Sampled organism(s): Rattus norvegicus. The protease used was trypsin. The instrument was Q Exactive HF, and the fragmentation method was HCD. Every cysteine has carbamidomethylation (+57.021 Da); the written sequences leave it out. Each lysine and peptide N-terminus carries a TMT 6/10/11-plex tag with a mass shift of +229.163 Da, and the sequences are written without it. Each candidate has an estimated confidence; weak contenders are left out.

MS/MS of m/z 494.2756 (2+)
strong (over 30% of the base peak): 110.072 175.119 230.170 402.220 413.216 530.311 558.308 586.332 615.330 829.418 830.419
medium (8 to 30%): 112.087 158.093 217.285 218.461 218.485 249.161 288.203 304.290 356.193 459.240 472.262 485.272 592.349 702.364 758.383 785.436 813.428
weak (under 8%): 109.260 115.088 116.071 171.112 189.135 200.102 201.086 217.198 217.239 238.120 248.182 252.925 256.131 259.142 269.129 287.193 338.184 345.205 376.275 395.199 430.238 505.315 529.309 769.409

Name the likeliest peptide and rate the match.
GDGVGPTR - 0.99

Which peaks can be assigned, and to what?
R-NH3 immonium = 112.087, y_1-NH3 = 158.093, y_1 = 175.119, intact tag = 230.170, internal-GPT-H2O = 238.120, internal-GPT = 256.131, y_2-NH3 = 259.142, b_1 = 287.193, y_3-NH3 = 356.193, b_2 = 402.220, y_4-NH3 = 413.216, y_4 = 430.238, b_3 = 459.240, precursor-H2O++ = 485.272, y_5 = 529.309, a_4 = 530.311, b_4 = 558.308, y_6 = 586.332, b_5 = 615.330, a_7 = 785.436, b_7 = 813.428

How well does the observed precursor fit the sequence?
Referenced to the computed m/z of 494.2747, the error is +1.9 ppm.

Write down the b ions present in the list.
b1, b2, b3, b4, b5 and b7.